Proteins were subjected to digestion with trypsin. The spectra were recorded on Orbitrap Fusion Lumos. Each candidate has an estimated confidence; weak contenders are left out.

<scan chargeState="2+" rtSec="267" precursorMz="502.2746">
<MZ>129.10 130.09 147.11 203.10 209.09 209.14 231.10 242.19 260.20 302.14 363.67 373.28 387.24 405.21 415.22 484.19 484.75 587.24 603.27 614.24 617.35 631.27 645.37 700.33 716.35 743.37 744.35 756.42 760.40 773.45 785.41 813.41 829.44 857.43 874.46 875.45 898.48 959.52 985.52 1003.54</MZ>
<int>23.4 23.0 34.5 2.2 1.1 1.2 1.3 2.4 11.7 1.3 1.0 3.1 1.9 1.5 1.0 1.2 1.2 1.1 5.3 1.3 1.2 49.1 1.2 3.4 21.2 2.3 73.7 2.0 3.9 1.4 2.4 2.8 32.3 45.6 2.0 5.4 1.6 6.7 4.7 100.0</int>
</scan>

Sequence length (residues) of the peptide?
8 residues long.

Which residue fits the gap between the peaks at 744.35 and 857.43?
Gap of 113.08 observed, consistent with residue mass 113.08 for leucine or isoleucine (L/I).

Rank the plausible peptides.
TERDELLK, high

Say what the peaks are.
129.10 y1-H2O
130.09 y1-NH3
147.11 y1
203.10 a2
231.10 b2
242.19 y2-H2O
260.20 y2
363.67 b6-H2O++
373.28 y3
603.27 a5
614.24 b5-NH3
617.35 y5
631.27 b5
716.35 a6
744.35 b6
756.42 y6-NH3
773.45 y6
829.44 a7
857.43 b7
1003.54 prec

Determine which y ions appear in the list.
y1, y2, y3, y5 and y6.

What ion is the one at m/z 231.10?
m/z 231.10 corresponds to b2, i.e. the first 2 residues (TE), charge 1+.

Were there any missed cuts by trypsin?
The peptide has 1, after R3.